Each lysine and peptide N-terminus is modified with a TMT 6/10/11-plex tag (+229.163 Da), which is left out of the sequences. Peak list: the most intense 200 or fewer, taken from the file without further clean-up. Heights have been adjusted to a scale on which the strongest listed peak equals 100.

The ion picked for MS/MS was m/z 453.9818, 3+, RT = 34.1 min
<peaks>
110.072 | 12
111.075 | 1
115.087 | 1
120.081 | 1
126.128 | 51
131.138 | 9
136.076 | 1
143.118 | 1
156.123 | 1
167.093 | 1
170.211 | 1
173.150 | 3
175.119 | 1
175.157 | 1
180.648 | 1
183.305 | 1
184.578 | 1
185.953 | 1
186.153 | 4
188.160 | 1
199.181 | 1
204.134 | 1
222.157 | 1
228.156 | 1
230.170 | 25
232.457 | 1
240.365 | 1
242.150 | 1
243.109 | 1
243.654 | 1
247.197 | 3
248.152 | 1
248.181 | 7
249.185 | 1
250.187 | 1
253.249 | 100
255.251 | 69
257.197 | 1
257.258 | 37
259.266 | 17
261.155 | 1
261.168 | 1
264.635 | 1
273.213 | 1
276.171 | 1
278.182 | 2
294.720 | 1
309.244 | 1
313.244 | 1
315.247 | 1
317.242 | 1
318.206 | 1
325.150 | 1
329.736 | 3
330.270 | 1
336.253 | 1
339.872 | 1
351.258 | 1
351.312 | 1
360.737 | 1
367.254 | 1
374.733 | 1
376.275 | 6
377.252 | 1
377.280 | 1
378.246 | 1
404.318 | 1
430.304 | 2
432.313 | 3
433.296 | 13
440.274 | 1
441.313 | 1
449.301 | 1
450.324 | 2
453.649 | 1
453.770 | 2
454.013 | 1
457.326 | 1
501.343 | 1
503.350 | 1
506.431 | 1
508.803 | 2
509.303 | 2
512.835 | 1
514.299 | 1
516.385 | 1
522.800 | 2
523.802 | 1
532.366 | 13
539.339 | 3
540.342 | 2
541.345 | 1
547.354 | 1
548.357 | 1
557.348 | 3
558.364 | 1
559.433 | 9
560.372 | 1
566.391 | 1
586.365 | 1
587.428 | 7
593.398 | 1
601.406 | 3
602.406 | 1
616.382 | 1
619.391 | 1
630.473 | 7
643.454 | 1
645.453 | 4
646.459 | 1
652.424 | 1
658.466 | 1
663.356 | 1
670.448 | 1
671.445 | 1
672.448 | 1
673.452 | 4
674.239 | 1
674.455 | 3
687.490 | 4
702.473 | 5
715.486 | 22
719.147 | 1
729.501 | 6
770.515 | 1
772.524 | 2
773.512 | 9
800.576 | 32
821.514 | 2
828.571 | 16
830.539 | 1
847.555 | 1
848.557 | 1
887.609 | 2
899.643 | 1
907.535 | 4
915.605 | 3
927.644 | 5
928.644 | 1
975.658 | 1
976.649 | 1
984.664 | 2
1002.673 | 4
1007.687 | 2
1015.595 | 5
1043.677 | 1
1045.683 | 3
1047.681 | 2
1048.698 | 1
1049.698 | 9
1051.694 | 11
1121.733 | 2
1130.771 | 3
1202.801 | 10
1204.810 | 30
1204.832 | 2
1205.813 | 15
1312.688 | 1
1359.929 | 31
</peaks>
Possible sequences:
  KAGIVGK (prob. 99%)
Modified residues: only the fixed ones
Calculated mass: 1358.9218 Da
Error: +1.3 ppm
Bond coverage: 6 of 6
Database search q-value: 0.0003
Stretches of unproven order: none
Identified fragments: 126.128 tag reporter, 800.576 a4, 1359.929 p, 230.170 intact tag, 715.486 b3, 828.571 b4, 433.296 y2, 532.366 y3, 131.138 tag reporter, 559.433 a1, 773.512 y6, 630.473 a2, 587.428 b1, 376.275 y1, 927.644 b5, 702.473 y5, 687.490 a3, 645.453 y4, 329.736 b2^2, 984.664 b6, 646.459 y4 isotope, 899.643 a5, 658.466 b2, 242.150 internal AGI, 377.280 y1 isotope, 928.644 b5 isotope

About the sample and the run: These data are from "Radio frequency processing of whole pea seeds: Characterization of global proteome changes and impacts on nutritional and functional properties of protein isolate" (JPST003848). Sample species: Lathyrus oleraceus subsp. oleraceus. Experimental condition: material: seed protein isolate. Digest: trypsin. The data come from Q Exactive.